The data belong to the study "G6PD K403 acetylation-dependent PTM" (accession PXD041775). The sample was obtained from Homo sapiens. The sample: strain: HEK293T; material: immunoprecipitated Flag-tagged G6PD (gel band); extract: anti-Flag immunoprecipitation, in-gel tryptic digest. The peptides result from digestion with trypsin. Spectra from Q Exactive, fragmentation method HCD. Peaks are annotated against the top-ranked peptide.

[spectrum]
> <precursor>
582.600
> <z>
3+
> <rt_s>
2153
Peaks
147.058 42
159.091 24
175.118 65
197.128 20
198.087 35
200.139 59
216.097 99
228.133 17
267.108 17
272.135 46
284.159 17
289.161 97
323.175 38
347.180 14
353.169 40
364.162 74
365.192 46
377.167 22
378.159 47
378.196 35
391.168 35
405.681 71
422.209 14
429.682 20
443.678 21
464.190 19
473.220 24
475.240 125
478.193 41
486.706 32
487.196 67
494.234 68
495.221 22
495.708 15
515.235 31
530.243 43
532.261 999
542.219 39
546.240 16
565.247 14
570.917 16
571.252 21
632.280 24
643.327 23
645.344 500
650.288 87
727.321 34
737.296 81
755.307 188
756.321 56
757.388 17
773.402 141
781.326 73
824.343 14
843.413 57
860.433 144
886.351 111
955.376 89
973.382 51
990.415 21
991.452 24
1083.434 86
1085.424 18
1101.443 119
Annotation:
- immonium W, 159.091
- y1, 175.118
- internal-SQ-H2O, 198.087
- a2, 200.139
- internal-SQ, 216.097
- b2, 228.133
- internal-HE, 267.108
- y2-NH3, 272.135
- y2, 289.161
- y5++, 323.175
- b3-H2O, 347.180
- b3, 365.192
- b6++, 378.159
- y7-NH3++, 422.209
- b7++, 443.678
- y3, 475.240
- b8-H2O++, 478.193
- b8++, 487.196
- b4, 494.234
- y4-NH3, 515.235
- y4, 532.261
- b9-H2O++, 542.219
- y5, 645.344
- a6, 727.321
- b6-H2O, 737.296
- b6, 755.307
- y6, 773.402
- y7-NH3, 843.413
- y7, 860.433
- b7, 886.351
- b8-H2O, 955.376
- b8, 973.382
- b9-H2O, 1083.434
- b9, 1101.443
Putative peptide: NIHESC[+71.0371]MSQIGWNR
Estimated confidence: 75%
Runners-up: n/a